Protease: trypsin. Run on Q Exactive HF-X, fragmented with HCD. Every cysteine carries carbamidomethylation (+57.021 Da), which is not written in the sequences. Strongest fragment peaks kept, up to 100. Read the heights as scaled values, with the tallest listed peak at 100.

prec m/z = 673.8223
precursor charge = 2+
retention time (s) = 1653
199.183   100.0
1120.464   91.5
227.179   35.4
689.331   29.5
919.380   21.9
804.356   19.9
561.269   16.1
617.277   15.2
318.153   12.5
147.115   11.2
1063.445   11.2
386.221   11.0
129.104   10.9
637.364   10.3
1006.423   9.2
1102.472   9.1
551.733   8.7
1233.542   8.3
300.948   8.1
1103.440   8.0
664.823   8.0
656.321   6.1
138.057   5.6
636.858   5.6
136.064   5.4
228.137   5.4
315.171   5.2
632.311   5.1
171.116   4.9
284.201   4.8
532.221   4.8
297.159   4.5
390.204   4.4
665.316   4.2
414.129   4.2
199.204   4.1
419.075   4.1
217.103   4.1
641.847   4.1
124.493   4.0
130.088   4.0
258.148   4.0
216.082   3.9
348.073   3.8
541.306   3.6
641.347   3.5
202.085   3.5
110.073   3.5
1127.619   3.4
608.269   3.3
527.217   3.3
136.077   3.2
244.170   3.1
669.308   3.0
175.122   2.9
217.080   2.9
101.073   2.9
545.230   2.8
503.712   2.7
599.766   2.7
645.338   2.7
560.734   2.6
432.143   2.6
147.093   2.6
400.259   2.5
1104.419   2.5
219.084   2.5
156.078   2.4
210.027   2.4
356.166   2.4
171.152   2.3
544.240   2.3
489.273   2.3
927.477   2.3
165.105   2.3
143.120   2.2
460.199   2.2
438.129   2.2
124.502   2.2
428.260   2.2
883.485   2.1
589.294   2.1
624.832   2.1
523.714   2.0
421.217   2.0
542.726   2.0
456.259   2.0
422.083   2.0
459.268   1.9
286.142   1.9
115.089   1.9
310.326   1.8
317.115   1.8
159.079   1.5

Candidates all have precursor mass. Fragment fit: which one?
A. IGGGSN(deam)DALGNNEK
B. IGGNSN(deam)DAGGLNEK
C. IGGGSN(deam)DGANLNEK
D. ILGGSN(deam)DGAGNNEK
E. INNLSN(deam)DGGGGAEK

ILGGSN(deam)DGAGNNEK, listed as D. Matching b and y ions: 7 for A, 7 for B, 6 for C, 18 for D and 4 for E.

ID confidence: high
Assignments: 129.104 = y1-H2O, 130.088 = y1-NH3, 143.120 = LG-CO internal, 147.115 = y1, 171.116 = LG internal, 199.183 = a2, 202.085 = GGS internal, 227.179 = b2, 228.137 = LGG internal, 258.148 = y2-H2O, 284.201 = b3, 315.171 = LGGS internal, 317.115 = GGSN(deam) internal, 390.204 = y3, 400.259 = a5, 428.260 = b5, 460.199 = y9++, 503.712 = y10++, 523.714 = y11-NH3++, 532.221 = y11++, 544.240 = y5-NH3, 551.733 = y12-H2O++, 560.734 = y12++, 561.269 = y5, 608.269 = y13-H2O++, 617.277 = y13++, 632.311 = y6, 664.823 = parent-H2O++, 665.316 = parent-NH3++, 689.331 = y7, 804.356 = y8, 919.380 = y9, 1006.423 = y10, 1063.445 = y11, 1102.472 = y12-H2O, 1103.440 = y12-NH3, 1120.464 = y12, 1233.542 = y13